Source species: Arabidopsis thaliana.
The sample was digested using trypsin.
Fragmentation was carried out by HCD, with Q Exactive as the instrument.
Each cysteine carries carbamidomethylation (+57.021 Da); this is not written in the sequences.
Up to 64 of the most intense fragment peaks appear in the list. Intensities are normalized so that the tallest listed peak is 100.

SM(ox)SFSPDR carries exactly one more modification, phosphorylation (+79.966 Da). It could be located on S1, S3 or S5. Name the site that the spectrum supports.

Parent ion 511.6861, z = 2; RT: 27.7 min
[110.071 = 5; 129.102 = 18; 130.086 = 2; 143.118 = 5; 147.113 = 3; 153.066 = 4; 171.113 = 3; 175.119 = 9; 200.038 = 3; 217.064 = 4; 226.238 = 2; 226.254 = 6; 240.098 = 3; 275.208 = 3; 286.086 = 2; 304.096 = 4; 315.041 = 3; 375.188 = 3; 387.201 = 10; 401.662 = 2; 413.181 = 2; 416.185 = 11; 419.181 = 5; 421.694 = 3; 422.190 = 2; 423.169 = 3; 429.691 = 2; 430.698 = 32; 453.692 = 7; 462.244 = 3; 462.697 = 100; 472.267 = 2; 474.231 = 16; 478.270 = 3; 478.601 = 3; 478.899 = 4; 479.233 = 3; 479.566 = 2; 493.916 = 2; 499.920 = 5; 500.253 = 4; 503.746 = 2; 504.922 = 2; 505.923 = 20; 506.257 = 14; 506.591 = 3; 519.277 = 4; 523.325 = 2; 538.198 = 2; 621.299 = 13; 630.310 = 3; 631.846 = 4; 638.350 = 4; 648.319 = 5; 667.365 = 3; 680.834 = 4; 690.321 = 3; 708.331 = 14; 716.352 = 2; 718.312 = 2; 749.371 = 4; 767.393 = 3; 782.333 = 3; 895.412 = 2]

The residue carrying it is S1: S(ph)M(ox)SFSPDR. A modification at S1 accounts for b2+ at 315.041 and y6+ at 708.331, whereas one at S3 does not. The signal assigned to y4+ at 474.231, y5+ at 621.299 and y6+ at 708.331 is compatible with S1 and not with S5.

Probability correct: 99%
What each peak is:
175.119 y1+
217.064 b2-H3PO4+
304.096 b3-H3PO4+
315.041 b2+
387.201 y3+
419.181 y7-H2O++
462.697 prec-H3PO4++
474.231 y4+
538.198 b5-H3PO4+
621.299 y5+
690.321 y6-H2O+
708.331 y6+